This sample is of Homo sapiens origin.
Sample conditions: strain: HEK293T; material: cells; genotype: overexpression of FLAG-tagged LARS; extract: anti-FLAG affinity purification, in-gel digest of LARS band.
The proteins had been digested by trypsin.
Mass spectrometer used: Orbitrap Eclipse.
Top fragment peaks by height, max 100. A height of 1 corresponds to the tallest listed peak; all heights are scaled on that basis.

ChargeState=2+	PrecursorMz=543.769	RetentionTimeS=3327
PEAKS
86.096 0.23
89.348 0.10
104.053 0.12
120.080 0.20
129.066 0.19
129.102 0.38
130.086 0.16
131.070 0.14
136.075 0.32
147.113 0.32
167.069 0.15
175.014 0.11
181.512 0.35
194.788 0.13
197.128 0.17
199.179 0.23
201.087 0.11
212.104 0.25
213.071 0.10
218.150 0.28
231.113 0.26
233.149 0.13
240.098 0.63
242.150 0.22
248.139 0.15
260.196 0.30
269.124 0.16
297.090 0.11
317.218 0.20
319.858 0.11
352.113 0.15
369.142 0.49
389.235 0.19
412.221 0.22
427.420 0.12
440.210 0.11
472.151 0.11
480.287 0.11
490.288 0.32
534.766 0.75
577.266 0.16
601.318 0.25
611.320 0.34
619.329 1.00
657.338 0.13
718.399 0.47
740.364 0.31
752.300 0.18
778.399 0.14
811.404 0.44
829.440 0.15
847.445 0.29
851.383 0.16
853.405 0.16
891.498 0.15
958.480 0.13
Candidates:
* QQ[Ammonia-loss]EVETELK [0.45]
* Q[Ammonia-loss]QEVETELK [0.30]
Localization is not certain.
Annotation for the leading candidate: 619.329 y5, 534.766 p-18(2+), 240.098 b2, 369.142 b3, 718.399 y6, 129.102 y1-18, 490.288 y4, 147.113 y1, 260.196 y2, 847.445 y7, 212.104 a2, 601.318 y5-18, 86.096 immonium L/I, 389.235 y3, 130.086 y1-17, 352.113 b3-17, 829.440 y7-18, 958.480 y8